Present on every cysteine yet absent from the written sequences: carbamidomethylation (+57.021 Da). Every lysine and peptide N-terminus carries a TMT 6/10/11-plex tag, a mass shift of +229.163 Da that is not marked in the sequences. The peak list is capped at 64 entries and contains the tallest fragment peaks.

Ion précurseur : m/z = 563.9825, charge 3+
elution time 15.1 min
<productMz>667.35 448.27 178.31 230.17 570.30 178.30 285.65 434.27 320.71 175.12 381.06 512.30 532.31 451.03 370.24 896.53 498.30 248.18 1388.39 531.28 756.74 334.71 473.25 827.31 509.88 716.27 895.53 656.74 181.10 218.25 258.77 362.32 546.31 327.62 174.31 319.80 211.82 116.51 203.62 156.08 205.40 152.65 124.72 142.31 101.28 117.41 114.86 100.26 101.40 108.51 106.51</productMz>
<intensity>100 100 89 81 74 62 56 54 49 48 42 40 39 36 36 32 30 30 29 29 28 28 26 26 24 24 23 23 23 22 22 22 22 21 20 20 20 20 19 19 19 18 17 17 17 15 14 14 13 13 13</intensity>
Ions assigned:
  175.12 y1
  473.25 y4
  570.30 y5
  285.65 y5²⁺
  667.35 y6
  334.71 b4²⁺
  895.53 b6
  448.27 b6²⁺
  512.30 b7²⁺
  230.17 tag ion
Top hit: RGPQVQQPPPSNR
Match probability: 99%
Explained intensity: 34%
Bonds covered: 6 of 12
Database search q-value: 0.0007
Species: Mus musculus
Observed mass: 1688.926 Da
Specificity: one end was not made by the enzyme
Order not fixed by the main ion series: R1-Q4, V5-Q6, P10-N12

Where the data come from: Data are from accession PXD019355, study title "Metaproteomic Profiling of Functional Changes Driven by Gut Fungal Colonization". Species of origin: Mus musculus. Digestion was done with trypsin. Note that the data were acquired on Orbitrap Fusion Lumos with HCD fragmentation.